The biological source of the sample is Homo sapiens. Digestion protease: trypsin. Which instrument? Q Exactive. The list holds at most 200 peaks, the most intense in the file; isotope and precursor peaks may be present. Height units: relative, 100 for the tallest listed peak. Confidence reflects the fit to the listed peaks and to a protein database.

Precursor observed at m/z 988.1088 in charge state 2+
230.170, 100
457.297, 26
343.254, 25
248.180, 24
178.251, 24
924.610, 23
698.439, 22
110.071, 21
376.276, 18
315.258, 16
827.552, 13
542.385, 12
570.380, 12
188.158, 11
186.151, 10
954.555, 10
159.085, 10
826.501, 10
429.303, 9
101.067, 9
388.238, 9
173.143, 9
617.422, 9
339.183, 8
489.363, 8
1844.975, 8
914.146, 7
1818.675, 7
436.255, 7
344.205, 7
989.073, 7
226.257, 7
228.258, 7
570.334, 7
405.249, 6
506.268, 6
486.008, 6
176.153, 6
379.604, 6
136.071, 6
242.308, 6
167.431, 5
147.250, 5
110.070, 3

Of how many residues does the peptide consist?
Number of residues: 13.

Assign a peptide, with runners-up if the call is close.
(+229.16)-INLQQQPPPLQIK(+229.16)
Match probability: 0.99

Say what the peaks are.
- y1, 376.276
- y2, 489.363
- y3, 617.422
- y5, 827.552
- y6, 924.610
- b1, 343.254
- b2, 457.297
- b3, 570.380
- b4, 698.439
- b5, 826.501
- b6, 954.555
- a1, 315.258
- a2, 429.303
- a3, 542.385
- internal-PPPL, 405.249
- internal-PPLQ, 436.255
- intact tag, 230.170

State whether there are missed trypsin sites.
No.

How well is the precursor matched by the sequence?
m/z (calc) = 988.1089; error = -0.1 ppm.